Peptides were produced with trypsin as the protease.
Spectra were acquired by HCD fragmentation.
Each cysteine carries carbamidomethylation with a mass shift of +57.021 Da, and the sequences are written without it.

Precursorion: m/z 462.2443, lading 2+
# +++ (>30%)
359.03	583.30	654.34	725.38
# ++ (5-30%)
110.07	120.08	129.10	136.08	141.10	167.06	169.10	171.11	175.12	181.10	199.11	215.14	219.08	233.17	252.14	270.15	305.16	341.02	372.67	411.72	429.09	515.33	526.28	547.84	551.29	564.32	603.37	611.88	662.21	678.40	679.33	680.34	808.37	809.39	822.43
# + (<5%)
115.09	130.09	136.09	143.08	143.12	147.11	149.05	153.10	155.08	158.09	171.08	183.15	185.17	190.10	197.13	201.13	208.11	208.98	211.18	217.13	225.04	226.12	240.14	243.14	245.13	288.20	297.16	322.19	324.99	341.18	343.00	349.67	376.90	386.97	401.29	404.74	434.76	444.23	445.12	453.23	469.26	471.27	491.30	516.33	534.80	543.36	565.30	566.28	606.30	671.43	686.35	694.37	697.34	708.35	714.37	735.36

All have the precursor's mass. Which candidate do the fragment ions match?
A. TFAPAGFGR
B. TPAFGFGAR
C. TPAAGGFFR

Candidate C. b and y ions matched to peaks: 3 for A, 7 for B and 12 for C.

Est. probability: 99%
Identified fragments: 175.12 -> y1; 322.19 -> y2; 469.26 -> y3; 526.28 -> y4; 583.30 -> y5; 654.34 -> y6; 725.38 -> y7; 822.43 -> y8; 411.72 -> y8++; 199.11 -> b2; 270.15 -> b3; 341.18 -> b4; 158.09 -> y1-NH3; 305.16 -> y2-NH3; 566.28 -> y5-NH3; 708.35 -> y7-NH3; 181.10 -> b2-H2O; 252.14 -> b3-H2O; 171.11 -> a2; 453.23 -> precursor-H2O++; 115.09 -> internal AA-CO; 141.10 -> internal PA-CO; 143.08 -> internal AA; 169.10 -> internal PA; 240.14 -> internal PAA; 297.16 -> internal PAAG; 120.08 -> immonium F